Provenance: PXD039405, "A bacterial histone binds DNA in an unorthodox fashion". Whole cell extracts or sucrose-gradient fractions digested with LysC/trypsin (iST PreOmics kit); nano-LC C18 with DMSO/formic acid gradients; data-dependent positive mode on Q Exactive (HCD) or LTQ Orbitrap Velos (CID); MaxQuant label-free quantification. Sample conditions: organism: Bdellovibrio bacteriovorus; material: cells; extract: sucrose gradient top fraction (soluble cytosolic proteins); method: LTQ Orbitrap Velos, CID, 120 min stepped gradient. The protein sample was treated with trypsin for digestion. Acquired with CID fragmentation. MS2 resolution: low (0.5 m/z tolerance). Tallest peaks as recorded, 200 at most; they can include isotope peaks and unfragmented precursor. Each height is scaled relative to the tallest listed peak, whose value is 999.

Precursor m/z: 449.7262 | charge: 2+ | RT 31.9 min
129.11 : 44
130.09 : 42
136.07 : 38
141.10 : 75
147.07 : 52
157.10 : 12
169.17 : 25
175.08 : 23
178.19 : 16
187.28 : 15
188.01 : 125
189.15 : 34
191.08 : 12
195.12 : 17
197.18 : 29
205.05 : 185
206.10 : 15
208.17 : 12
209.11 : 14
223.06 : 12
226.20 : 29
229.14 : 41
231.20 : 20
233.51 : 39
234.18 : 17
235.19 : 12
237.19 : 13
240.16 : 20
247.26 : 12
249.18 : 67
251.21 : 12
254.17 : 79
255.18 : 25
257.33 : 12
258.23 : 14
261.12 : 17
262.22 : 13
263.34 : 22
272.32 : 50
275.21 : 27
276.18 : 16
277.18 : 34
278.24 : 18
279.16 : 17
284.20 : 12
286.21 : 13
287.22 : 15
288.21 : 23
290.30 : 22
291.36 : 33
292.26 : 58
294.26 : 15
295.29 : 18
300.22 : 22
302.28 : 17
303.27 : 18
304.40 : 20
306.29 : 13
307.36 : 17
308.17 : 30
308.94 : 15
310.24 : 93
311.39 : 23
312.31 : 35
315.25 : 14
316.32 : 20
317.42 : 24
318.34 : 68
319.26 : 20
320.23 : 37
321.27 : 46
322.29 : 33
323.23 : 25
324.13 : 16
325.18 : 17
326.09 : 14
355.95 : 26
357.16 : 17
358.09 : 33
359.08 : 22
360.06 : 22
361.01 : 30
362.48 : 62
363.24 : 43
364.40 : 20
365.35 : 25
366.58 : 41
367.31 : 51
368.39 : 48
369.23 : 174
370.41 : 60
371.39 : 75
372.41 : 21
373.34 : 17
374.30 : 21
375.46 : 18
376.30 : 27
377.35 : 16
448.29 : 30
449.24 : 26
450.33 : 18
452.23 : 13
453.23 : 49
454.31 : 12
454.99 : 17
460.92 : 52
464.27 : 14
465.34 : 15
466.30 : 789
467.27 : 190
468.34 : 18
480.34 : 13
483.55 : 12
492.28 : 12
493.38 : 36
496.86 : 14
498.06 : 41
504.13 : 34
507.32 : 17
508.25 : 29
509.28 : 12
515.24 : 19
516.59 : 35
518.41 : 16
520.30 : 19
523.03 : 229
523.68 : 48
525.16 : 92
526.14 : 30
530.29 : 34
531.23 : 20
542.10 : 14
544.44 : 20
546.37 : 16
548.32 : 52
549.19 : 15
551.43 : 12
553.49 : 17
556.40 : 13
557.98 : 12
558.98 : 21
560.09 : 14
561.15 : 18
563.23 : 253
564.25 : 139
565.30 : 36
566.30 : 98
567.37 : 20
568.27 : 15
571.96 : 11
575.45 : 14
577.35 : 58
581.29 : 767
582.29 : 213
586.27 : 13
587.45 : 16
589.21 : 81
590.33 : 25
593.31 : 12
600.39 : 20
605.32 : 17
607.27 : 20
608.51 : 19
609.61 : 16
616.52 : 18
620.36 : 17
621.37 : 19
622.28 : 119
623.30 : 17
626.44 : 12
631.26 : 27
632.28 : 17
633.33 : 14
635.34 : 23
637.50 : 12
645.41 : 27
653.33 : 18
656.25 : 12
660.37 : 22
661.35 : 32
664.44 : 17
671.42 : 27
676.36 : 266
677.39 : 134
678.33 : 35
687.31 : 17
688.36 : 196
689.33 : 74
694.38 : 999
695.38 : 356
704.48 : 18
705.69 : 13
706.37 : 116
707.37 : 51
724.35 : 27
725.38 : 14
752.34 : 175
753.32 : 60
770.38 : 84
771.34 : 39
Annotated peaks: 147.07 is y1, 310.24 is y2, 466.30 is y3, 581.29 is y4, 694.38 is y5, 205.05 is b2, 589.21 is b5, 752.34 is b6, 129.11 is y1-H2O, 563.23 is y4-H2O, 676.36 is y5-H2O, 188.01 is b2-NH3, 300.22 is b3-H2O, 136.07 is immonium Y, 467.27 is y3 M+1, 582.29 is y4 M+1, 590.33 is b5 M+1, 695.38 is y5 M+1, 753.32 is b6 M+1
Top candidate: GM(+15.99)LDRYK
Certainty: very strong
Alternative assignments: none
Modifications: oxidation on M2
Precursor error: +0.0 ppm
Backbone bonds with an ion: 5 of 6